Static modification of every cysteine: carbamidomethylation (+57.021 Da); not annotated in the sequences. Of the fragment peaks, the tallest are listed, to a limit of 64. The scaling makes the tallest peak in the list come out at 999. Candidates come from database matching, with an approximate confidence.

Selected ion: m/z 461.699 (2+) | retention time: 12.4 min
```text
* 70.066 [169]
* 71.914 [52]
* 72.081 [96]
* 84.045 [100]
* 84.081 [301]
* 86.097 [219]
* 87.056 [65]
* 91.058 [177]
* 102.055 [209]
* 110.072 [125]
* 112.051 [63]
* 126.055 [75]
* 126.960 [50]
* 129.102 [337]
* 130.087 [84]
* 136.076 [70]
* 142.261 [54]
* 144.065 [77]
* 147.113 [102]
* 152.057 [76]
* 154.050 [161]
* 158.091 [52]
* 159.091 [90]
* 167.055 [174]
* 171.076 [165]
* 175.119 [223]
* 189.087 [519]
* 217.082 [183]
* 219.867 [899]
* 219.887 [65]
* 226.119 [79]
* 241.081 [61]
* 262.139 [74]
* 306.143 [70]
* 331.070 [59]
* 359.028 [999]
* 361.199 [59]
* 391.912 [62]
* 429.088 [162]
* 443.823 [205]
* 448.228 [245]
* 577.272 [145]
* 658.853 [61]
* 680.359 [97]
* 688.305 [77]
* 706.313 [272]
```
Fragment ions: 189.087 a2+; 706.313 y5+; 448.228 y3+; 175.119 y1+; 102.055 Imm-E; 217.082 b2+; 577.272 y4+; 84.045 Imm-E-H2O; 159.091 Imm-W; 688.305 y5-H2O+; 361.199 y2+; 158.091 y1-NH3+
Sequences that fit:
- SEEESWR (0.99)
PTMs: none
Formula: C38H55N11O16
Calculated monoisotopic mass: 921.3828 Da
Share of listed intensity explained: 28%
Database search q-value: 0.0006
Source protein: General negative regulator of transcription subunit 5 (NOT5, Q12514)
Protein positions: 527-533
Organism: Saccharomyces cerevisiae
Precursor neutral mass: 921.383 Da

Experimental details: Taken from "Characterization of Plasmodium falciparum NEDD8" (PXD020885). Source organism: Saccharomyces cerevisiae. Recorded for this sample: strain: BY4741; material: anti-HA immunoprecipitate of cell lysate; genotype: rub1 deletion expressing HA-tagged yeast Rub1; treatment: anti-HA immunoprecipitation; medium: YPD; extract: in-gel tryptic digest. The sample was digested using trypsin. Instrument: Q Exactive HF (fragmentation by HCD).